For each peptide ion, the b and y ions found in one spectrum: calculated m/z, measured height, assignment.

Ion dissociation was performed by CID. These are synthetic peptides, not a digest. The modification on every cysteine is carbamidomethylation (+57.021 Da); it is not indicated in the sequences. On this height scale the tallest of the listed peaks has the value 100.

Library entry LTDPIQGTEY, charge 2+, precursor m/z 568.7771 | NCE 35
182.081(22)(y1) 215.139(2)(b2) 311.124(8)(y2) 330.166(8)(b3)
412.171(6)(y3) 427.219(9)(b4) 469.193(55)(y4) 540.303(100)(b5)
597.251(40)(y5) 668.361(39)(b6) 710.336(9)(y6) 725.383(3)(b7)
807.388(7)(y7) 826.430(20)(b8) 922.415(4)(y8) 955.473(36)(b9)
1023.463(1)(y9)

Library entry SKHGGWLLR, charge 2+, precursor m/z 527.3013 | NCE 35
175.119(2)(y1) 216.134(9)(b2) 234.122(1)(b5^2) 288.203(3)(y2)
294.187(2)(y4^2) 327.161(1)(b6^2) 351.208(1)(y6^2) 353.193(3)(b3)
383.703(1)(b7^2) 401.287(2)(y3) 410.215(2)(b4) 419.738(100)(y7^2)
440.245(1)(b8^2) 467.236(1)(b5) 587.366(2)(y4) 644.388(6)(y5)
653.315(2)(b6) 701.409(28)(y6) 766.399(1)(b7) 838.468(33)(y7)
879.484(3)(b8) 966.563(1)(y8)

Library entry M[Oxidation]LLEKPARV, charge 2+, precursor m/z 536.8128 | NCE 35
261.127(40)(b2) 274.187(5)(y2) 285.690(2)(y5^2) 316.178(2)(b5^2)
345.224(5)(y3) 350.211(3)(y6^2) 364.704(2)(b6^2) 374.211(48)(b3)
400.223(1)(b7^2) 406.753(43)(y7^2) 442.277(100)(y4) 463.295(14)(y8^2)
478.273(56)(b8^2) 503.253(30)(b4) 570.372(60)(y5) 631.348(4)(b5)
699.415(67)(y6) 728.401(1)(b6) 799.438(1)(b7) 812.499(44)(y7)
925.583(2)(y8) 955.539(1)(b8)

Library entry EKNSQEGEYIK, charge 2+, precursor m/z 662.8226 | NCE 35
258.145(9)(b2) 294.143(2)(b5^2) 372.188(13)(b3) 423.260(30)(y3)
459.220(12)(b4) 533.228(13)(b9^2) 534.254(14)(y9^2) 552.303(17)(y4)
587.278(16)(b5) 589.770(25)(b10^2) 598.301(48)(y10^2) 609.324(70)(y5)
716.321(7)(b6) 738.367(51)(y6) 773.342(1)(b7) 866.425(11)(y7)
902.385(7)(b8) 953.457(47)(y8) 1065.448(9)(b9) 1067.500(100)(y9)
1178.532(20)(b10)

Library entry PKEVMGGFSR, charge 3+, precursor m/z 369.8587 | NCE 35
113.581(1)(b2^2) 175.119(1)(y1) 178.102(1)(b3^2) 205.113(14)(y3^2)
226.155(3)(b2) 227.637(1)(b4^2) 233.624(5)(y4^2) 262.135(39)(y5^2)
262.151(39)(y2) 293.157(17)(b5^2) 321.668(4)(b6^2) 327.655(14)(y6^2)
350.178(2)(b7^2) 355.198(3)(b3) 377.189(1)(y7^2) 409.219(27)(y3)
423.713(2)(b8^2) 441.711(1)(y8^2) 454.266(6)(b4) 466.241(22)(y4)
467.229(6)(b9^2) 505.758(15)(y9^2) 523.262(100)(y5) 585.307(13)(b5)
642.328(5)(b6) 654.303(2)(y6) 699.349(2)(b7) 753.371(1)(y7)
882.414(1)(y8)

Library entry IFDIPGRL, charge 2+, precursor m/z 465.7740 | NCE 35
132.102(4)(y1) 261.160(72)(b2) 278.184(1)(y5^2) 288.203(4)(y2)
345.224(1)(y3) 376.187(45)(b3) 400.227(100)(b7^2) 409.232(6)(y7^2)
442.277(70)(y4) 489.271(3)(b4) 555.361(11)(y5) 586.324(1)(b5)
643.345(3)(b6) 670.388(96)(y6) 799.446(73)(b7) 817.457(16)(y7)

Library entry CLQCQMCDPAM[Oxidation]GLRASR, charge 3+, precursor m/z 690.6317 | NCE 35
245.148(2)(y4^2) 262.151(2)(y2) 274.122(10)(b2) 330.201(2)(y6^2)
402.181(13)(b3) 439.237(4)(y8^2) 487.764(100)(y9^2) 489.289(17)(y4)
545.277(24)(y10^2) 562.211(10)(b4) 602.373(9)(y5) 625.292(46)(y11^2)
659.395(51)(y6) 754.842(37)(y13^2) 806.430(4)(y7) 821.310(7)(b6)
834.857(89)(y14^2) 869.354(1)(b14^2) 877.467(1)(y8) 898.887(80)(y15^2)
904.872(5)(b15^2) 948.388(2)(b16^2) 955.429(4)(y16^2) 974.520(10)(y9)
981.341(2)(b7) 1089.547(1)(y10) 1096.368(10)(b8) 1193.421(1)(b9)
1411.493(1)(b11) 1468.515(1)(b12)

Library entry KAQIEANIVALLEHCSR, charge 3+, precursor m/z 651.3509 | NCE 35
200.139(3)(b2) 221.145(1)(b4^2) 262.151(3)(y2) 280.124(11)(y4^2)
321.184(1)(b6^2) 328.198(4)(b3) 344.645(2)(y5^2) 378.206(4)(b7^2)
401.187(9)(y6^2) 422.182(26)(y3) 434.748(19)(b8^2) 441.282(8)(b4)
457.729(15)(y7^2) 484.282(19)(b9^2) 493.248(13)(y8^2) 519.801(28)(b10^2)
542.782(11)(y9^2) 559.241(45)(y4) 570.325(6)(b5) 576.343(45)(b11^2)
641.362(10)(b6) 688.283(65)(y5) 691.864(13)(y12^2) 697.406(3)(b13^2)
755.405(26)(b7) 756.385(36)(y13^2) 765.936(14)(b14^2) 801.367(53)(y6)
812.927(30)(y14^2) 845.951(7)(b15^2) 868.489(63)(b8) 876.957(40)(y15^2)
889.467(12)(b16^2) 912.475(100)(y16^2) 914.451(30)(y7) 967.557(11)(b9)
985.488(45)(y8) 1038.594(28)(b10) 1084.557(13)(y9) 1151.678(11)(b11)
1197.641(2)(y10) 1264.762(3)(b12) 1382.721(1)(y12) 1393.805(3)(b13)
1624.848(1)(y14)

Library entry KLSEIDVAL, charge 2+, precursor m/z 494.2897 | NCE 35
203.139(27)(y2) 242.186(3)(b2) 286.176(5)(b5^2) 302.207(3)(y3)
329.218(3)(b3) 343.690(1)(b6^2) 393.224(11)(b7^2) 417.234(21)(y4)
428.742(65)(b8^2) 458.261(7)(b4) 530.318(4)(y5) 571.345(28)(b5)
659.361(2)(y6) 686.372(7)(b6) 746.393(3)(y7) 785.440(62)(b7)
856.477(100)(b8) 859.477(1)(y8)

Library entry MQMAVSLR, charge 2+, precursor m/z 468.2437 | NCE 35
175.119(2)(y1) 260.106(37)(b2) 273.174(1)(y5^2) 288.203(2)(y2)
338.694(1)(y6^2) 375.235(18)(y3) 391.147(11)(b3) 402.723(6)(y7^2)
462.184(5)(b4) 474.303(10)(y4) 545.341(24)(y5) 561.252(8)(b5)
648.284(1)(b6) 676.381(100)(y6) 761.368(1)(b7) 804.440(6)(y7)

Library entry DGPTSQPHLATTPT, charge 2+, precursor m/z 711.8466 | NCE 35
217.118(32)(y2) 270.108(1)(b3) 318.166(11)(y3) 371.156(5)(b4)
419.214(3)(y4) 419.227(3)(y8^2) 458.188(7)(b5) 467.225(1)(b9^2)
483.256(1)(y9^2) 490.251(3)(y5) 526.772(1)(y10^2) 553.267(1)(b11^2)
577.296(3)(y11^2) 586.247(43)(b6) 603.335(10)(y6) 603.791(10)(b12^2)
625.822(43)(y12^2) 652.318(16)(b13^2) 654.333(11)(y13^2) 683.299(4)(b7)
740.394(5)(y7) 820.358(5)(b8) 837.446(100)(y8) 933.442(9)(b9)
965.505(22)(y9) 1004.480(16)(b10) 1052.537(19)(y10) 1105.527(22)(b11)
1153.585(3)(y11) 1206.575(99)(b12) 1250.638(1)(y12) 1303.628(1)(b13)
1307.659(1)(y13)

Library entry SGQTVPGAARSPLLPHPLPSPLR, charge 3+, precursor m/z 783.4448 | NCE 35
273.119(2)(b3) 285.174(1)(y5^2) 288.203(1)(y2) 374.167(1)(b4)
385.256(1)(y3) 390.242(1)(y7^2) 458.772(1)(y8^2) 472.288(1)(y4)
473.235(3)(b5) 506.762(1)(b11^2) 507.298(5)(y9^2) 555.289(1)(b12^2)
563.840(1)(y10^2) 569.341(5)(y5) 570.288(2)(b6) 620.382(1)(y11^2)
627.310(1)(b7) 668.373(2)(b14^2) 668.909(2)(y12^2) 682.425(1)(y6)
698.347(1)(b8) 712.425(1)(y13^2) 716.899(1)(b15^2) 769.384(2)(b9)
779.477(6)(y7) 790.475(1)(y14^2) 825.994(1)(y15^2) 833.955(1)(b17^2)
861.512(1)(y16^2) 890.023(3)(y17^2) 890.497(3)(b18^2) 916.536(1)(y8)
925.485(1)(b10) 938.549(100)(y18^2) 939.023(100)(b19^2) 982.539(1)(b20^2)
988.084(6)(y19^2) 1012.517(1)(b11) 1013.589(5)(y9) 1031.066(1)(b21^2)
1038.607(7)(y20^2) 1087.608(2)(b22^2) 1102.637(1)(y21^2) 1109.570(1)(b12)
1126.673(1)(y10) 1222.654(1)(b13) 1239.757(1)(y11) 1335.738(7)(b14)
1336.810(5)(y12) 1423.842(1)(y13) 1432.791(1)(b15) 1569.850(1)(b16)
1722.017(1)(y16)

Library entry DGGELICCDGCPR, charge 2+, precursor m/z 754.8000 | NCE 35
272.172(14)(y2) 359.120(7)(b4) 382.644(1)(y6^2) 432.202(8)(y3)
472.204(16)(b5) 489.224(8)(y4) 519.202(1)(y8^2) 575.744(1)(y9^2)
585.288(28)(b6) 604.251(5)(y5) 640.265(4)(y10^2) 668.776(1)(y11^2)
697.286(9)(y12^2) 745.319(53)(b7) 764.281(14)(y6) 905.349(4)(b8)
924.312(100)(y7) 1020.376(7)(b9) 1037.396(40)(y8) 1077.398(2)(b10)
1150.480(13)(y9) 1237.428(24)(b11) 1334.481(1)(b12)

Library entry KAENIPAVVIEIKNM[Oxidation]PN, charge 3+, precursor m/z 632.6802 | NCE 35
200.139(1)(b2) 222.116(1)(b4^2) 230.114(12)(y2) 310.147(1)(y5^2)
327.184(1)(b6^2) 329.182(1)(b3) 377.149(5)(y3) 412.237(6)(b8^2)
431.210(2)(y7^2) 443.225(1)(b4) 461.771(23)(b9^2) 487.752(14)(y8^2)
491.192(3)(y4) 518.313(24)(b10^2) 537.287(4)(y9^2) 556.309(14)(b5)
582.835(38)(b11^2) 586.821(2)(y10^2) 619.287(26)(y5) 622.339(2)(y11^2)
639.377(4)(b12^2) 653.362(1)(b6) 670.866(1)(y12^2) 703.424(5)(b13^2)
724.399(4)(b7) 727.408(1)(y13^2) 732.371(28)(y6) 760.446(5)(b14^2)
784.429(1)(y14^2) 823.467(15)(b8) 833.963(100)(b15^2) 861.413(22)(y7)
882.490(2)(b16^2) 884.469(3)(y16^2) 922.536(23)(b9) 974.498(8)(y8)
1035.620(2)(b10) 1073.566(1)(y9) 1164.662(2)(b11) 1277.746(1)(b12)
1340.724(1)(y12)